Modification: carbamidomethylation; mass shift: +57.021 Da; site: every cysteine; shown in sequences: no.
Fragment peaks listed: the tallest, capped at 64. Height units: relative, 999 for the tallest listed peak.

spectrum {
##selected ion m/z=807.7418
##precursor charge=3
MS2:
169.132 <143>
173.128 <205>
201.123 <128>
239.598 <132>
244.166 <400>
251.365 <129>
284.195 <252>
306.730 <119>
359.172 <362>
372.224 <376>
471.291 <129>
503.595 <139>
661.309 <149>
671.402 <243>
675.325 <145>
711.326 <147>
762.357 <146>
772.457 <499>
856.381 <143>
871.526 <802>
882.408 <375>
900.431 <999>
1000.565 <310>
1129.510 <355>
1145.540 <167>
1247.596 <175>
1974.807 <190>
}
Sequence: LGTHEGGFTPFNYEVTSIVQPK
Probability: 90%
Modified residues: none
Chemical formula: C111H165N27O34
Explained intensity: 68%
Backbone bonds with an ion: 8 of 21
Protein: Beta-glucuronidase (SAMN05444388_11274, A0A1M5TX43)
Organism: Flavobacterium johnsoniae
Observed mass: 2420.204 Da
Order taken from the database: L1-T9, P10-Y13, S17-I18, P21-K22
Peak annotations: 244.166 y_2+, 372.224 y_3+, 471.291 y_4+, 671.402 y_6+, 772.457 y_7+, 871.526 y_8+, 1000.565 y_9+, 900.431 b_9+, 711.326 b_13++, 882.408 b_9-H2O+, 173.128 internal VT-CO, 201.123 internal VT, 359.172 internal PFN

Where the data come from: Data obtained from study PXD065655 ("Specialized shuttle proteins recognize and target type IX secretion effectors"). Sample: Flavobacterium johnsoniae. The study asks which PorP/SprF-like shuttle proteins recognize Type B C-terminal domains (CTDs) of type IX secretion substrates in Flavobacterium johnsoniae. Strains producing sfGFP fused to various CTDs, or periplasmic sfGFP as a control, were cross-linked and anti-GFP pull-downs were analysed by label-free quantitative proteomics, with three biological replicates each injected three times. Sample details: strain: CJ1827 (streptomycin-resistant derivative of ATCC 17061); material: cell lysate; medium: Casitone Yeast Extract (CYE); extract: anti-GFP co-immunoprecipitation after DSSO cross-linking. The digesting enzyme was trypsin. Measurements were performed with Q Exactive Plus as the instrument. The software merged each recognised isotope cluster into one peak at charge 1.